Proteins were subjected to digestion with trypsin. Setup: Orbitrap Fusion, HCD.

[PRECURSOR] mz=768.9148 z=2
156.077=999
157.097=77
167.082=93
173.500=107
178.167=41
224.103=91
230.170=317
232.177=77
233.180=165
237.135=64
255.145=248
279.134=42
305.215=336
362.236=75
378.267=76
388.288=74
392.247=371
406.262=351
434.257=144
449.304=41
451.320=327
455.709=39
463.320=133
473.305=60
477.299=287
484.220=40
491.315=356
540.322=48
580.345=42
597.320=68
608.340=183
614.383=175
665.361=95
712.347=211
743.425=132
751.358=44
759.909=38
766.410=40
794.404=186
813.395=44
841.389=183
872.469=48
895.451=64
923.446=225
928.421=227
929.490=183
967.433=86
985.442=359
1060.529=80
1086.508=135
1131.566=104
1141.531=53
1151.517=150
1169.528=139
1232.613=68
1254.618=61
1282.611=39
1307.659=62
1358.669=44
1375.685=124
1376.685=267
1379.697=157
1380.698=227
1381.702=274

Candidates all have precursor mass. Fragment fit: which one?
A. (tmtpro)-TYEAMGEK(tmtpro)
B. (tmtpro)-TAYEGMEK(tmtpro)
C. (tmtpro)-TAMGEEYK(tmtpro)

Choose C, (tmtpro)-TAMGEEYK(tmtpro).

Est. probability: 99%
Peak identities: 305.215: whole tag; 378.267: a1; 406.262: b1; 449.304: a2; 451.320: y1; 477.299: b2; 580.345: a3; 608.340: b3; 614.383: y2; 665.361: b4; 743.425: y3; 759.909: precursor-18(2+); 766.410: a5; 794.404: b5; 872.469: y4; 895.451: a6; 923.446: b6; 929.490: y5; 1060.529: y6; 1086.508: b7; 1131.566: y7